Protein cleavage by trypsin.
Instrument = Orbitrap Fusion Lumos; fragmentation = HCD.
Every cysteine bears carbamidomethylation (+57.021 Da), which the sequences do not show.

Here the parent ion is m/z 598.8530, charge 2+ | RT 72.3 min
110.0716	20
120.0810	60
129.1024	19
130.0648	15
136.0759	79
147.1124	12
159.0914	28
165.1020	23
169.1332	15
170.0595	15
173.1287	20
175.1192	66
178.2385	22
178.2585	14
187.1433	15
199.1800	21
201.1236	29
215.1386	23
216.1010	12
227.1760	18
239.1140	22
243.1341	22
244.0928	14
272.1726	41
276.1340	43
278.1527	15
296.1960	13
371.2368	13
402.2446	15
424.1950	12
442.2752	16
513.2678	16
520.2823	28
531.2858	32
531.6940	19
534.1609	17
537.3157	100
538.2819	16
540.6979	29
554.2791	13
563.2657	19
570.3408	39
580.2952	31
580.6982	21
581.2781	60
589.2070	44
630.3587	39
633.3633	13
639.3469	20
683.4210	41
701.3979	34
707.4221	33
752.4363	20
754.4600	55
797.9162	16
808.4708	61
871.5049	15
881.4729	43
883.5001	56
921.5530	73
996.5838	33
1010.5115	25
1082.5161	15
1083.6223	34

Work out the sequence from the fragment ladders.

The precursor at m/z 598.8530 with charge 2+ has a neutral mass of 1195.691 Da.

y series (read from the C-terminus; start 19.018, water plus a proton):
y1 175.1192: +156.1014 = R
y2 272.1726: +97.0534 = P
y3 371.2368: +99.0642 = V
y4 442.2752: +71.0384 = A
y5 570.3408: +128.0656 = Q
y6 683.4210: +113.0802 = L/I
y7 754.4600: +71.0390 = A
y8 883.5001: +129.0401 = E
y9 996.5838: +113.0837 = L/I
y10 1083.6223: +87.0385 = S
From: last y ion; to: whole peptide (MH+); difference: 113.08 = L/I

Calculated mass 1195.692 Da; matched peptide ISLEALQAVPR. The masses do not tell L from I, so that choice is not read from the ladders.

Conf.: secure
Matched peaks: 173.1287 a2; 175.1192 y1; 201.1236 b2; 272.1726 y2; 296.1960 b3-H2O; 371.2368 y3; 442.2752 y4; 570.3408 y5; 683.4210 y6; 754.4600 y7; 883.5001 y8; 996.5838 y9; 1083.6223 y10